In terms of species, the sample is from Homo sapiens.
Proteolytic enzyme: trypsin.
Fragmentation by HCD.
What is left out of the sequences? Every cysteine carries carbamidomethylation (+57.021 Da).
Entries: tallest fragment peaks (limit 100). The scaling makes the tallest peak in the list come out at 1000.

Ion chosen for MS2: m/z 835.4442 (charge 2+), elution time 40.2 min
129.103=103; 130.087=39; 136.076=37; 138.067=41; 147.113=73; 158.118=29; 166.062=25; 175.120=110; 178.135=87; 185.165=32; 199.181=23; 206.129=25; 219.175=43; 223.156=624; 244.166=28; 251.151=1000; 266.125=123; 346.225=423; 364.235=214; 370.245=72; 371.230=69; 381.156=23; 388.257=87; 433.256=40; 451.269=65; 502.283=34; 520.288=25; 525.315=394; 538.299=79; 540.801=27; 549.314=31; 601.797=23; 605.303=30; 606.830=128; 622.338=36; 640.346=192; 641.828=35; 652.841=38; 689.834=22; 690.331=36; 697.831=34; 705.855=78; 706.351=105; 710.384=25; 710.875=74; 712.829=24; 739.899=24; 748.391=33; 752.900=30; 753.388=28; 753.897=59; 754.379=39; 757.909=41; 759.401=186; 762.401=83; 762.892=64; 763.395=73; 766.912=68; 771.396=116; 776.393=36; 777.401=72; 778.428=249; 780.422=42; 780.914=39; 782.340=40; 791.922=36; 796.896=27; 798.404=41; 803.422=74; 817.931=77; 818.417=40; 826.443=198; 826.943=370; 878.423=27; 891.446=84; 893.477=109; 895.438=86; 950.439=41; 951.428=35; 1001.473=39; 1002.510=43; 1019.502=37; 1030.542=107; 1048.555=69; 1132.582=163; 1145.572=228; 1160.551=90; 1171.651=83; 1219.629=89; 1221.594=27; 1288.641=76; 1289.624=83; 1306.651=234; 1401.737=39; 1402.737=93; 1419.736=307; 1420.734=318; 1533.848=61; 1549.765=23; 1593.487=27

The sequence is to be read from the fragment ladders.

The precursor, m/z 835.4442 with charge state 2+, has neutral mass 1668.874 Da.

y series, C-terminal residue first, counted from water plus a proton (19.018):
y1 147.113: +128.095 = K
y3 388.257: +241.144 = a gap that may be L/I + Q (this step gives no order)
y4 525.315: +137.058 = H
y5 640.346: +115.031 = a gap consistent with D
y6 777.401: +137.055 = H
y7 891.446: +114.045 = N
y8 1019.502: +128.056 = Q
y9 1132.582: +113.080 = L/I
y10 1219.629: +87.047 = S
y11 1306.651: +87.022 = S
y12 1419.736: +113.085 = L/I
Final y -> MH+: 250.15 = a gap that may be H + L/I (this step gives no order)

b ions, from the N-terminus, starting at a proton (1.007):
b2 251.151: +250.144 = a gap that may be H + L/I (this step gives no order)
b3 364.235: +113.084 = L/I
b4 451.269: +87.034 = S
b5 538.299: +87.030 = S
b(n) 893.477: +355.178 = an unread stretch
b(n) 1030.542: +137.065 = H
b(n) 1145.572: +115.030 = a gap consistent with D

Sequence with mass gaps: {250.144}LSSLQNH{115.030}H{241.144}K. L stands for leucine or isoleucine, which have the same mass.

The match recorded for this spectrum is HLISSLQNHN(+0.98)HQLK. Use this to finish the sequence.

250.144 Da is HL, whose residues add up to 250.143.
115.030 Da is N(+0.98), whose residues add up to 115.027.
241.144 Da is QL, whose residues add up to 241.143.
Total: 1668.870 Da calculated, 1668.874 Da from the precursor.

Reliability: 0.99
Interpreted peaks: y1-H2O = 129.103; y1-NH3 = 130.087; y1 = 147.113; a2 = 223.156; b2 = 251.151; internal-HQ = 266.125; b3-H2O = 346.225; b3 = 364.235; y3-H2O = 370.245; y3-NH3 = 371.230; internal-N(+0.98)HQ = 381.156; y3 = 388.257; b4-H2O = 433.256; b4 = 451.269; b5-H2O = 520.288; y4 = 525.315; b5 = 538.299; y10-NH3^2 = 601.797; y5 = 640.346; b11^2 = 641.828; b12^2 = 705.855; b12^2+i = 706.351; b13-H2O^2 = 753.388; y13-H2O^2 = 757.909; b13^2 = 762.401; y13^2 = 766.912; y6 = 777.401; precursor-H2O^2 = 826.443; precursor-H2O^2+i = 826.943; y7 = 891.446; b8 = 893.477; y8 = 1019.502; b9 = 1030.542; y9 = 1132.582; b10 = 1145.572; y10 = 1219.629; y11-H2O = 1288.641; y11-NH3 = 1289.624; y11 = 1306.651; y12-H2O = 1401.737; y12 = 1419.736; y12+i = 1420.734